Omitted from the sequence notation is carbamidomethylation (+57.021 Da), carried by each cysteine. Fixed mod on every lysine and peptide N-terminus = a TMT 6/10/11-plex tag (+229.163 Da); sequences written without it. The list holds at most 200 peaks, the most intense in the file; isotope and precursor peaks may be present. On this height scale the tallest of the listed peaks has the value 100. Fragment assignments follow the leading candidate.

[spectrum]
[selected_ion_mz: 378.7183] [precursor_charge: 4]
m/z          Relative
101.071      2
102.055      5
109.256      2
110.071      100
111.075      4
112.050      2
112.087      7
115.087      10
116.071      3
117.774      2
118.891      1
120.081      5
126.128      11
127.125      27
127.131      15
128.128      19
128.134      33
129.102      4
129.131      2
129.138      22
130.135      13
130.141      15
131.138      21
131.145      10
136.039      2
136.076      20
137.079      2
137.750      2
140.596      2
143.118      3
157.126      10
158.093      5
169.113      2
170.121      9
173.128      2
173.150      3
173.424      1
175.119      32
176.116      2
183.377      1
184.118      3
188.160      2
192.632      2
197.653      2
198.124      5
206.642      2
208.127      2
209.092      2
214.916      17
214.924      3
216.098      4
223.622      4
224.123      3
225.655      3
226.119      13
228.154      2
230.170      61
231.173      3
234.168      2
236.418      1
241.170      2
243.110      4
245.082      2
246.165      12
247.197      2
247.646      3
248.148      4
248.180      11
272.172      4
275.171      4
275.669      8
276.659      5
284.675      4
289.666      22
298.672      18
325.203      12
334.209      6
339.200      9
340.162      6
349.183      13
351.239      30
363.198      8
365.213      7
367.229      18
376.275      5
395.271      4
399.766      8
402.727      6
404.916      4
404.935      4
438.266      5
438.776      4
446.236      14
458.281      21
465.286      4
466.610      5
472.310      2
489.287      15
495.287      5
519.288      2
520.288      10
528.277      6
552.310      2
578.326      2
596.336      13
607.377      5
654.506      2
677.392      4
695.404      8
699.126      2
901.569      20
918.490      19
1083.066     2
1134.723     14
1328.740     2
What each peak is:
- imm. H, 110.07
- imm. H iso1, 111.08
- imm. R-NH3, 112.09
- reporter, 126.13
- reporter, 127.13
- reporter, 127.13
- reporter, 128.13
- reporter, 128.13
- reporter, 129.13
- reporter, 129.14
- reporter, 130.14
- reporter, 130.14
- reporter, 131.14
- reporter, 131.15
- y1-NH3, 158.09
- y1, 175.12
- y4++, 223.62
- intact tag, 230.17
- intact tag iso1, 231.17
- y3, 349.18
- b2++, 351.24
- b3++, 399.77
- y4, 446.24
- b4++, 465.29
Possible peptides:
1. KNPMHPSSR [0.99]
Calculated mass: 1510.8444 Da
Mass error: -0.2 ppm
Matched intensity: 47%
Backbone bonds with an ion: 6 of 8
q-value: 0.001
Taxon: Homo sapiens
Order taken from the database: K1-N2

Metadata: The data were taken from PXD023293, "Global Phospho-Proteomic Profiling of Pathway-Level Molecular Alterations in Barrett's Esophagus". The analysed material came from Homo sapiens. Sample conditions: material: esophageal biopsy; multiplexed: Barrett's esophagus, paired adjacent normal and non-Barrett's control biopsies. Proteins were digested with trypsin. Spectrometer: Q Exactive HF-X. Processing: isotope clusters collapsed and converted to charge 1; other peaks left as measured.